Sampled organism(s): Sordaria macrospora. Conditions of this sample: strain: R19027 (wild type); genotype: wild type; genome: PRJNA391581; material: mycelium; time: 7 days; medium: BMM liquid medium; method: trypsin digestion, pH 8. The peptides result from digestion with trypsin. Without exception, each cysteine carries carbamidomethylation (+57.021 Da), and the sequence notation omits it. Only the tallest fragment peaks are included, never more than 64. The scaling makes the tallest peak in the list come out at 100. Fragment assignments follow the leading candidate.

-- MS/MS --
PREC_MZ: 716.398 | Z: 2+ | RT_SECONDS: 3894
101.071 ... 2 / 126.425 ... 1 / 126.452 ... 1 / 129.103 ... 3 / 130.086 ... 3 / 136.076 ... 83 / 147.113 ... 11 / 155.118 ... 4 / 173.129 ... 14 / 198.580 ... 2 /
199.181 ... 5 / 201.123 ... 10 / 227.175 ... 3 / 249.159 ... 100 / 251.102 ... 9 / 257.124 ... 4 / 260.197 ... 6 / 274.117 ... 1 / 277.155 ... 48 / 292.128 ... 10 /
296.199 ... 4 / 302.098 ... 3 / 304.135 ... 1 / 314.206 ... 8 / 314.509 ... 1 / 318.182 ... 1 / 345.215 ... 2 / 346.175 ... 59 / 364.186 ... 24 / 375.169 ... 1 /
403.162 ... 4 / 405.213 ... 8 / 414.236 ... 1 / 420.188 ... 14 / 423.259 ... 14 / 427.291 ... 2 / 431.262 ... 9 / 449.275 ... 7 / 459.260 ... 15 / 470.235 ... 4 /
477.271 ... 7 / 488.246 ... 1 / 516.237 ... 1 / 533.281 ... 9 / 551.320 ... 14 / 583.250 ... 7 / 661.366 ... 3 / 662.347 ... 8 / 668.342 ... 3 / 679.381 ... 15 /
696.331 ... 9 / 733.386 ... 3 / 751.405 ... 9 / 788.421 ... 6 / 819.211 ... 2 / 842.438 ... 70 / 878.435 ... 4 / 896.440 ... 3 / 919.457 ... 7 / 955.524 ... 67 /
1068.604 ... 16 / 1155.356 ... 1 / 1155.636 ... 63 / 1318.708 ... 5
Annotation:
| m/z | ion |
|---|---|
| 147.113 | y1 +K |
| 260.197 | y2 +L |
| 423.259 | y3 +Y |
| 551.320 | y4 +Q |
| 679.381 | y5 +Q |
| 842.438 | y6 +Y |
| 955.524 | y7 +I |
| 1068.604 | y8 +I |
| 1155.636 | y9 +S |
| 1318.708 | y10 +Y |
| 277.155 | b2 +LY |
| 364.186 | b3 +S |
| 477.271 | b4 +I |
| 129.103 | y1-H2O |
| 130.086 | y1-NH3 |
| 662.347 | y5-NH3 |
| 346.175 | b3-H2O |
| 459.260 | b4-H2O |
| 249.159 | a2 |
| 449.275 | a4 |
| 173.129 | int(SI-CO) |
| 199.181 | int(II-CO) |
| 201.123 | int(SI) |
| 227.175 | int(II) |
| 251.102 | int(YS) |
| 257.124 | int(QQ) |
| 292.128 | int(YQ) |
| 296.199 | int(SII-H2O) |
| 314.206 | int(SII) |
| 405.213 | int(IYQ) |
| 420.188 | int(YQQ) |
| 583.250 | int(YQQY) |
| 101.071 | imm. Q |
| 136.076 | imm. Y |
Best candidate: LYSIIYQQYLK [confident, 99%]
Modified residues: none
Molecular formula: C70H106N14O18
Calculated monoisotopic mass: 1430.7810 Da
Explained intensity: 88%
Bond coverage: 10 of 10
Source protein: Histone acetyltransferase type B catalytic subunit (SMACR_08892, A0A8S9A613)
Taxon: Sordaria macrospora